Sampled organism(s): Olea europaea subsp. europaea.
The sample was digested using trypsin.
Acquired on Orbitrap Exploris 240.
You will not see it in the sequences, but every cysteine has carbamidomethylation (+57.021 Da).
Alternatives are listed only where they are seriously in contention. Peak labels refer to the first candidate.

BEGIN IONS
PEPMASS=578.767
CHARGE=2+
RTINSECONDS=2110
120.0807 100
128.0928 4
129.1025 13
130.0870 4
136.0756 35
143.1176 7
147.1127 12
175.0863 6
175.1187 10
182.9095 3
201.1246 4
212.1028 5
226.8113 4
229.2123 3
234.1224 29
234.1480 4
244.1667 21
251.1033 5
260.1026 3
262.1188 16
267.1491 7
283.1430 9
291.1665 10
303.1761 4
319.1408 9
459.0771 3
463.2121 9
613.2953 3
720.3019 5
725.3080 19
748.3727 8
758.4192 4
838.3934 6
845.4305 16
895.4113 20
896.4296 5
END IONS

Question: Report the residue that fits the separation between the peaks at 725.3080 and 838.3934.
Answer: The gap is 113.0854, which matches leucine or isoleucine (L/I), residue mass 113.0841.

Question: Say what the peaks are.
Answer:
  120.0807 imm(F)
  234.1224 a2
  895.4113 y9
  725.3080 y7
  262.1188 b2
  129.1025 y1-H2O
  147.1127 y1
  291.1665 y3
  319.1408 b3
  463.2121 y5
  838.3934 y8
  130.0870 y1-NH3
  234.1480 y2

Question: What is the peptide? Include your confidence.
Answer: NFGIFN(+0.98)GDGSK
Confidence: 98%
Close rivals: none

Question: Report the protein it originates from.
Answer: glucan endo-1,3-beta-D-glucosidase (OLEA9_A056682, A0A8S0V5F8), residues 331 to 341.

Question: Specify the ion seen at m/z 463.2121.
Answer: m/z 463.2121 is labelled y5, which refers to the last 5 residues (GDGSK), charge 1+.